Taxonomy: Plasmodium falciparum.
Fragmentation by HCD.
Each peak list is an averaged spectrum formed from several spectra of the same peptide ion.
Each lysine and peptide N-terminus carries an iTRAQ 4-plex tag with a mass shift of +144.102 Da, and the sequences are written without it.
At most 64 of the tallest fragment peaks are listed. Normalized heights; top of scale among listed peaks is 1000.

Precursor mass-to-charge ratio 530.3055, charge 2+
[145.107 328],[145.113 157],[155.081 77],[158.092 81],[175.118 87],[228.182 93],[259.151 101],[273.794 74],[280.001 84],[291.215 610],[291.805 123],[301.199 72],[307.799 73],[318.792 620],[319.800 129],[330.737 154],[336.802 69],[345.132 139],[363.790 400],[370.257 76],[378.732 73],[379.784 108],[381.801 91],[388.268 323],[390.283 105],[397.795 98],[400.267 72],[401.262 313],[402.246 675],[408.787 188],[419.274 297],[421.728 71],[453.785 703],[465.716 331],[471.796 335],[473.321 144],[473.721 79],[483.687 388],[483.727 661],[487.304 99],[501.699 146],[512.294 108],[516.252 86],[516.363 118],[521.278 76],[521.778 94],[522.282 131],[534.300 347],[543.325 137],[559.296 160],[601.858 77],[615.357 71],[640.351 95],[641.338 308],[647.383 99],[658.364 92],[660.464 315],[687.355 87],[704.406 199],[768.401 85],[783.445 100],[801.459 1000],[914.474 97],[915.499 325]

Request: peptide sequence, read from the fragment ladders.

With a charge of 2+, the precursor at m/z 530.3055 amounts to 1058.596 Da as a neutral molecule.

Here is the y series, read from the C-terminus and starting from water plus a proton (19.018):
y1 291.215: +272.197 = K(+144.10)
y2 419.274: +128.059 = Q
y3 534.300: +115.026 = D
y4 647.383: +113.083 = L/I
y5 704.406: +57.023 = G
y6 801.459: +97.053 = P
How far from the last y ion to MH+? 258.14 = N with the terminal +144.10

b fragments, read from the N-terminus, starting with one proton (1.007):
b1 259.151: +258.144 = N with the terminal +144.10
b(n) 641.338: +382.187 = a gap, not read here
Whole peptide (MH+, less water) minus the last b ion: 400.26 = perhaps K(+144.10) + Q (order unknown)

NPGIDQK, calculated mass 1058.596 Da, is the peptide that was matched. These steps cannot tell L from I.

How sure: confident
Fragment annotation: 291.215 -> y1; 419.274 -> y2; 534.300 -> y3; 647.383 -> y4; 704.406 -> y5; 801.459 -> y6; 259.151 -> b1; 641.338 -> b5; 401.262 -> y2-18; 402.246 -> y2-17; 783.445 -> y6-18; 145.107 -> cleaved tag